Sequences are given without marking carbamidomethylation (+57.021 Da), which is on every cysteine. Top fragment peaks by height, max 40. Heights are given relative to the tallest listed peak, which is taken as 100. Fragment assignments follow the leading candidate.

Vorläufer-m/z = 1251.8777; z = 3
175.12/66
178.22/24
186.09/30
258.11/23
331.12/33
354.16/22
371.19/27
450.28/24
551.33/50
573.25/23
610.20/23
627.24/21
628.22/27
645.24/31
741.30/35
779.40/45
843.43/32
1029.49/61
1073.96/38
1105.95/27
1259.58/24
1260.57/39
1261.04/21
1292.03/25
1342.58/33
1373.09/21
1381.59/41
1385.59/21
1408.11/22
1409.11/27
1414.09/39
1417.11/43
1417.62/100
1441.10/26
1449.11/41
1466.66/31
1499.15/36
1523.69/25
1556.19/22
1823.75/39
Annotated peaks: 175.12 [y1], 450.28 [y3], 551.33 [y4], 843.43 [y6], 1029.49 [y8], 1259.58 [y10], 1105.95 [y18^2], 1292.03 [y22^2], 1449.11 [y26^2], 186.09 [b2], 645.24 [b6], 1823.75 [y15-64], 1073.96 [y18-64^2], 1417.11 [y26-64^2], 627.24 [b6-18], 628.22 [b6-17], 741.30 [b7-17], 331.12 [int SDQ], 371.19 [int QEL], 1417.62 [y26-64^2 13C]
Potential peptides:
  ANSDQELVAGSVAATEHSVM[Oxidation]CM[Dioxidation]GTTEGEYETFKR, probability 0.35
  something else, probability 0.65
Observed mass: 3752.611 Da

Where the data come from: The sample was taken from Flavobacterium johnsoniae UW101. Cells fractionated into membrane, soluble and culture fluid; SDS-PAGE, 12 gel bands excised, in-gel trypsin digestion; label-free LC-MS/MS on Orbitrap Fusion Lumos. Conditions of this sample: strain: UW101; material: soluble fraction; extract: SDS-PAGE gel bands, trypsin digest. The peptides come from proteins digested with trypsin. Acquisition instrument: Orbitrap Fusion Lumos.